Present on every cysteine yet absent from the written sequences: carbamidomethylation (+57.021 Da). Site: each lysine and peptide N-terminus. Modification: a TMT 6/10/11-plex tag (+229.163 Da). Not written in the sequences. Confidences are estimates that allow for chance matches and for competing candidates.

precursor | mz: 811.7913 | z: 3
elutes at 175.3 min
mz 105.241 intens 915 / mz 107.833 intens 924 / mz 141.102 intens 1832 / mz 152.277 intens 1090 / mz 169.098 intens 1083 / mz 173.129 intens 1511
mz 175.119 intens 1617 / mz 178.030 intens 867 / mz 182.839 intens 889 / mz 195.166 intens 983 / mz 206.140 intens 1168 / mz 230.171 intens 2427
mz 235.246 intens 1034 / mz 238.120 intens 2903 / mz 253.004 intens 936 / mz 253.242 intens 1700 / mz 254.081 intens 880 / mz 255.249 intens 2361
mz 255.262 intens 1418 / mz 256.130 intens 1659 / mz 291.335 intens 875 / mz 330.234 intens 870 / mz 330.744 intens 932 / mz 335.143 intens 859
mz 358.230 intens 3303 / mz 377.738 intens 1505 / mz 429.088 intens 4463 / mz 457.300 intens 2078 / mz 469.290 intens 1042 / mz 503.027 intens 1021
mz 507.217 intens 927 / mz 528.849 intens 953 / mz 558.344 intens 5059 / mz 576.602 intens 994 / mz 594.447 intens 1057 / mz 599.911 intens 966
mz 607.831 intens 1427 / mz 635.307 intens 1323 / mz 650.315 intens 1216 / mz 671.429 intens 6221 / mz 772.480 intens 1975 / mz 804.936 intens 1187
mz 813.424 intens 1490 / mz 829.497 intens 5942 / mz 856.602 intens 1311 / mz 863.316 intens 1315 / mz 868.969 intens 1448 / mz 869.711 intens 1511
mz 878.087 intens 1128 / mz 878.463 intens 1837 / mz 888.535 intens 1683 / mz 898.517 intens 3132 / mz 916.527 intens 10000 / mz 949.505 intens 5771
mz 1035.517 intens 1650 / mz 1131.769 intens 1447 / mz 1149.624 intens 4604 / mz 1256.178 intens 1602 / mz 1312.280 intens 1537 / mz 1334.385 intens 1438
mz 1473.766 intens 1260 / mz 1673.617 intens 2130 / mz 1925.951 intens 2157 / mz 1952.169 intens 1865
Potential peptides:
* QVTITGSPASISLAEYLINAR 0.99
PTMs: only the fixed ones | Chemical formula: C105[13C]4H182N27[15N]O34 | Calculated mass: 2432.3478 Da | Error: +1.8 ppm | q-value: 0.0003
Assigned peaks: 141.10 (int. PA-28) | 169.10 (int. PA) | 175.12 (y1) | 230.17 (whole tag) | 238.12 (int. SPA-18) | 256.13 (int. SPA) | 330.23 (a1) | 358.23 (b1) | 457.30 (b2) | 558.34 (b3) | 671.43 (b4) | 772.48 (b5) | 829.50 (b6) | 878.46 (y7) | 888.54 (a7) | 898.52 (b7-18) | 916.53 (b7) | 949.51 (y8) | 1149.62 (y10)

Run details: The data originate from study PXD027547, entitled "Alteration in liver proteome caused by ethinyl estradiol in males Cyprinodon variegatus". The sample analysed here came from Cyprinodon variegatus. The digestion used trypsin. The spectra were recorded on LTQ Orbitrap Elite.